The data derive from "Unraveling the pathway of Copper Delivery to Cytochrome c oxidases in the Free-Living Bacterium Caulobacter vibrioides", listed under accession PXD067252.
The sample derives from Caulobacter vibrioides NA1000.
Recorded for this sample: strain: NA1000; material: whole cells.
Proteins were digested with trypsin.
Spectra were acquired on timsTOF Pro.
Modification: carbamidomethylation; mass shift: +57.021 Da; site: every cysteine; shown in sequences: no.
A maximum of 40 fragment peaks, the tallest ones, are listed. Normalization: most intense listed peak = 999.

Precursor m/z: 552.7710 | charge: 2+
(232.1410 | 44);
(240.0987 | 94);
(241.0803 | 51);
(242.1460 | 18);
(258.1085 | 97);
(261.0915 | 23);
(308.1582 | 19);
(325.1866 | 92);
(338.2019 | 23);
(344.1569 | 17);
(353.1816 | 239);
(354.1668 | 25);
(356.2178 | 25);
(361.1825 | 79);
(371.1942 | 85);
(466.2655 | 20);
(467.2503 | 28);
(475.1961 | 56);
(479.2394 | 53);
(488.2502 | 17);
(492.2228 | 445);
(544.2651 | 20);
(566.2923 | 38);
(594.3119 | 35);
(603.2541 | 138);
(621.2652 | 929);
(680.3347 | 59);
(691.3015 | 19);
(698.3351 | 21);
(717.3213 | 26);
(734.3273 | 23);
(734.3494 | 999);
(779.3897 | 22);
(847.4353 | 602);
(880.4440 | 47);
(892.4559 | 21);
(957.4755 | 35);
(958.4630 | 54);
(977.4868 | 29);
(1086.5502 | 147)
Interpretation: EQILEMEGR (99%)
Mods: none | Theoretical neutral mass: 1103.5281 Da | Matched intensity: 87% | Cleavages seen: 7 of 8 | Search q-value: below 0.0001 | Taxon: Caulobacter vibrioides | Order not fixed by the main ion series: G8-R9
Matched peaks: 232.1410 y2 | 240.0987 b2-H2O | 241.0803 b2-NH3 | 258.1085 b2 | 261.0915 int EM | 344.1569 y3-NH3 | 353.1816 b3-H2O | 354.1668 b3-NH3 | 356.2178 int ILE | 361.1825 y3 | 371.1942 b3 | 466.2655 b4-H2O | 467.2503 b4-NH3 | 475.1961 y4-NH3 | 479.2394 y8-H2O 2+ | 488.2502 y8 2+ | 492.2228 y4 | 603.2541 y5-H2O | 621.2652 y5 | 717.3213 y6-NH3 | 734.3494 y6 | 847.4353 y7 | 957.4755 y8-H2O | 958.4630 y8-NH3